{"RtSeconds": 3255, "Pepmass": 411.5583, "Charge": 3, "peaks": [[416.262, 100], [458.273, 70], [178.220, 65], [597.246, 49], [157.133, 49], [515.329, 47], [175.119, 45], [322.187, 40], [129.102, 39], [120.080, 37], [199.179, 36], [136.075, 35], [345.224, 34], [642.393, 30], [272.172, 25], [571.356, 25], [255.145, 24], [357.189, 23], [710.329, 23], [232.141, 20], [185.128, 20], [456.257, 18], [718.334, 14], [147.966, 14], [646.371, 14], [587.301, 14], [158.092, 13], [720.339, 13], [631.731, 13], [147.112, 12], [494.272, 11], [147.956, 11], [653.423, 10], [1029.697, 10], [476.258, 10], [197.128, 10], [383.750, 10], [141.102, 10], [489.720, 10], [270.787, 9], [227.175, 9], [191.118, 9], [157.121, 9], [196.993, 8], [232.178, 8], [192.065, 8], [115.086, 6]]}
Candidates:
1. NK[GG]VMMVALGR | firm, 99%
Mods: a diglycine remnant of ubiquitin on K2; Formula: C51H93N17O14S2; Theoretical neutral mass: 1231.6529 Da; Intensity explained: 31%; Cleavages seen: 8 of 9; Stretches of unproven order: N1-K2
What each peak is: 158.09 is y1-NH3, 175.12 is y1, 232.14 is y2, 345.22 is y3, 357.19 is b2, 416.26 is y4, 456.26 is b3, 515.33 is y5, 587.30 is b4, 646.37 is y6, 718.33 is b5

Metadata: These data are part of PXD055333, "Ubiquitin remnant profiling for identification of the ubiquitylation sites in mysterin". Derived from Homo sapiens. Sample details: strain: HEK293T; material: cells; genotype: mysterin wild type overexpression; extract: K-ε-GG ubiquitin remnant peptide enrichment. Protein digestion was performed with trypsin. Mass spectrometer Orbitrap Fusion Lumos, fragmentation HCD.